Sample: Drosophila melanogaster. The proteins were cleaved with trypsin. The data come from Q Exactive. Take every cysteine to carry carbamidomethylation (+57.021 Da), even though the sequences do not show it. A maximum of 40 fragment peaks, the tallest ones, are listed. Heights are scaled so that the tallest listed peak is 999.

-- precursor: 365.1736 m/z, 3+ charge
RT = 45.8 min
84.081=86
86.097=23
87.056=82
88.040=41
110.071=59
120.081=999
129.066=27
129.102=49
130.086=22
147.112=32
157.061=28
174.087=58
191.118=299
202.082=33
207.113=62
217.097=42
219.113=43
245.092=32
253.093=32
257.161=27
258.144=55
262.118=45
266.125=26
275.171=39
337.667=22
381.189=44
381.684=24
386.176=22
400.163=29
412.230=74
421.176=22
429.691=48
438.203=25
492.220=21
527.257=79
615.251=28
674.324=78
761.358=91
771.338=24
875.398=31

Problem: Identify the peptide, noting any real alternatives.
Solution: AFNSFDHQK [99%]

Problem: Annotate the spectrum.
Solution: imm. K-NH3 = 84.081, imm. N = 87.056, imm. D = 88.040, imm. H = 110.071, imm. F = 120.081, y1-H2O = 129.102, y1-NH3 = 130.086, y1 = 147.112, int(NS-CO) = 174.087, a2 = 191.118, int(NS) = 202.082, b2 = 219.113, int(DH) = 253.093, y2-H2O = 257.161, y2-NH3 = 258.144, int(FN) = 262.118, int(HQ) = 266.125, y2 = 275.171, y5++ = 337.667, int(FDH) = 400.163, y3 = 412.230, y7-NH3++ = 429.691, y7++ = 438.203, y4 = 527.257, y5 = 674.324, y6 = 761.358, y7 = 875.398

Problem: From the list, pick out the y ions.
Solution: y1, y2, y3, y4, y5, y6 and y7.